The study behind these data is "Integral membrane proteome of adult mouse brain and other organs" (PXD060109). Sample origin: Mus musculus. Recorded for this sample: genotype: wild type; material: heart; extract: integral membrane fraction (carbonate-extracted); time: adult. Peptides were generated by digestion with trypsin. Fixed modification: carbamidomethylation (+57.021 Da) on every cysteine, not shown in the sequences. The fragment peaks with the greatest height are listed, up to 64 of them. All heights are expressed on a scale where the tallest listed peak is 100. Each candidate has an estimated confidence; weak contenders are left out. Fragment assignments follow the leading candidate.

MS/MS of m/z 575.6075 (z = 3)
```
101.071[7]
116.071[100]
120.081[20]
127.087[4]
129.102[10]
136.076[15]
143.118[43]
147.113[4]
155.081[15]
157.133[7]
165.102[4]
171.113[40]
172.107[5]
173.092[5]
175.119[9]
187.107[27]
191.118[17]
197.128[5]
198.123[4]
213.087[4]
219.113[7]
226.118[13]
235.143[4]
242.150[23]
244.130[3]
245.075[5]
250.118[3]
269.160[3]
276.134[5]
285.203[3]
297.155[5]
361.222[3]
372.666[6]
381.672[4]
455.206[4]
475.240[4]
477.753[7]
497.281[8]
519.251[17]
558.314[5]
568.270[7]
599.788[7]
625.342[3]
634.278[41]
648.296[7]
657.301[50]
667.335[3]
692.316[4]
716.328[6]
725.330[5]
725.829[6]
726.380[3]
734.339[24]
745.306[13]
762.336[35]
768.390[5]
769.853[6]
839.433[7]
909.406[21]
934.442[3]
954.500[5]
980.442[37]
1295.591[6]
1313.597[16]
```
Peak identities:
- 101.071: imm. Q
- 116.071: y(1)
- 187.107: y(2)
- 226.118: int PGA
- 285.203: b(2)
- 297.155: y(4)-H2O
- 477.753: b(8)^2
- 497.281: b(4)
- 599.788: b(10)^2
- 625.342: b(5)
- 648.296: b(11)-H2O^2
- 657.301: b(11)^2
- 725.330: b(13)-H2O^2
- 725.829: b(13)-NH3^2
- 734.339: b(13)^2
- 769.853: b(14)^2
- 954.500: b(8)
- 1295.591: b(11)-H2O
- 1313.597: b(11)
Top hit: RKPDQTLDEDDPGAAP
Est. probability: 99%
Alternative assignments: none in contention
Modifications: none; Formula: C71H113N21O29; Mass error: -0.4 ppm; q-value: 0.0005; Organism: Mus musculus